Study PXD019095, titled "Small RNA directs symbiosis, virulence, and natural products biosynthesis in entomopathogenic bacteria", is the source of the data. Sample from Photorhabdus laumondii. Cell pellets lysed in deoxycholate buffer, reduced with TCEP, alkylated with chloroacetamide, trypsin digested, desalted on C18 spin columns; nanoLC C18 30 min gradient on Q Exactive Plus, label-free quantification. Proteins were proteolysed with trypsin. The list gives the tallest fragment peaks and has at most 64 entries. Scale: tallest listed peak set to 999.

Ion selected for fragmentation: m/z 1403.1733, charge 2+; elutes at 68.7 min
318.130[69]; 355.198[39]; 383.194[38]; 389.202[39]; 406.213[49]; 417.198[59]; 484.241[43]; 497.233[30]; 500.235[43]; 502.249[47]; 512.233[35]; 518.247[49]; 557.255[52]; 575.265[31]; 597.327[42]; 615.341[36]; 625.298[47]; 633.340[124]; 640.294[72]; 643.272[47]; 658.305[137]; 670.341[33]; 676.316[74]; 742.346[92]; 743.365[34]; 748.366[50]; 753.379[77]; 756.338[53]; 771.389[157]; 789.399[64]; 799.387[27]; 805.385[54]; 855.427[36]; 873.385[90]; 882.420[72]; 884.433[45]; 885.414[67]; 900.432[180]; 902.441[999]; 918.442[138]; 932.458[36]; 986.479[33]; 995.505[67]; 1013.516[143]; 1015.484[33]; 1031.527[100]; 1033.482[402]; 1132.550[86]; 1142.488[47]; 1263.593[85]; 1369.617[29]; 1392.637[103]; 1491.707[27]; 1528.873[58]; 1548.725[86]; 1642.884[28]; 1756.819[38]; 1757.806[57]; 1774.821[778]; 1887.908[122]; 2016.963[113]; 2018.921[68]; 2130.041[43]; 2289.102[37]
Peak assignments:
  318.13 b3+
  383.19 int(PEGV)
  389.20 a4+
  406.21 y3+
  417.20 b4+
  497.23 int(PGDNI)
  500.24 b5-H2O+
  512.23 int(PEGVE)
  518.25 b5+
  557.26 b6-H2O+
  575.27 b6+
  625.30 int(PGDNIQ)
  633.34 y5+
  643.27 int(PEGVEM)
  658.31 b7-H2O+
  676.32 b7+
  748.37 y6+
  771.39 b8-H2O+
  789.40 b8+
  805.39 y7+
  884.43 y8-H2O+
  885.41 y8-NH3+
  900.43 b9-H2O+
  902.44 y8+
  918.44 b9+
  1013.52 b10-H2O+
  1031.53 b10+
  1033.48 y9+
  1132.55 y10+
  1263.59 y11+
  1392.64 y12+
  1491.71 y13+
  1548.73 y14+
  1756.82 y16-H2O+
  1757.81 y16-NH3+
  1774.82 y16+
  1887.91 y17+
  2016.96 y18+
  2130.04 y19+
Candidate: TTDVTGTIELPEGVEMVMPGDNIQMK
Est. probability: 0.99
Modifications: none
Molecular formula: C118H197N29O43S3
Precursor mass error: +1.4 ppm
Precursor neutral mass: 2804.332 Da
Order not fixed by the main ion series: T1-D3, P11-E12, N22-I23, Q24-K26